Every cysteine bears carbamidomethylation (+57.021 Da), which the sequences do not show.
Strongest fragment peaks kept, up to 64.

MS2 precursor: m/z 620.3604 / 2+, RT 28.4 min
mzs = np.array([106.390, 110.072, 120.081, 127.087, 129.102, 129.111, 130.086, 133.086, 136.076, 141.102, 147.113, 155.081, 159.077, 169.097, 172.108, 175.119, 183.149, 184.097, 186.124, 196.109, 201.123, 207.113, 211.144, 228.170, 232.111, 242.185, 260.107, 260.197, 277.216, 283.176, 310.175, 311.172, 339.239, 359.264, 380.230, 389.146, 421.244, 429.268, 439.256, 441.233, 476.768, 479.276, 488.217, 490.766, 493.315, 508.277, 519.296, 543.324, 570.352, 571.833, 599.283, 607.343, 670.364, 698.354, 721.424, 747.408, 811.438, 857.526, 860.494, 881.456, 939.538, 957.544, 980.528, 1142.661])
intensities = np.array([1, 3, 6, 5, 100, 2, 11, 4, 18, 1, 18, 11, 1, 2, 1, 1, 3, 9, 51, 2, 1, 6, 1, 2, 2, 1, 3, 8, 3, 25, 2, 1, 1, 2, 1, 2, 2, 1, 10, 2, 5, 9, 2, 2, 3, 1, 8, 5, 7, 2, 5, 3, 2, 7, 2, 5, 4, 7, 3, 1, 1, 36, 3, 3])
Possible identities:
* PGKPLK(+100.02)CVIK	fairly high
Modified residues: succinylation on K6; Formula: C56H98N14O15S; Monoisotopic mass: 1238.7057 Da; Matched intensity: 65%; Protein: Aconitate hydratase, mitochondrial (Aco2, Q99KI0); Residues: 734-743; Species: Mus musculus; Residues whose order the peaks leave open: none
Interpreted peaks:
ion	m/z
a2	127.087
y1-H2O	129.102
y1-NH3	130.086
y1	147.113
b2	155.081
y2-H2O	242.185
y2	260.197
b3	283.176
int. KPL	339.239
y3	359.264
b4	380.230
int. PLK(+100.02)	439.256
b7++	441.233
y7++	479.276
int. K(+100.02)CV	488.217
b8++	490.766
b5	493.315
y4	519.296
y8++	543.324
y9++	571.833
int. PLK(+100.02)C	599.283
int. PLK(+100.02)CV	698.354
b6	721.424
y5	747.408
int. PLK(+100.02)CVI	811.438
y6	860.494
b7	881.456
y7	957.544
b8	980.528
y9	1142.661

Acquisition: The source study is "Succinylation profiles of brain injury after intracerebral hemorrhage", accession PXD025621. Species sampled: Mus musculus. Experimental condition: strain: C57BL/6; material: brain tissue; treatment: sham (saline injection); time: 3 days after surgery; extract: succinyllysine-enriched peptides. Proteolytic enzyme: trypsin. The spectra come from Q Exactive HF, and fragmentation was by HCD.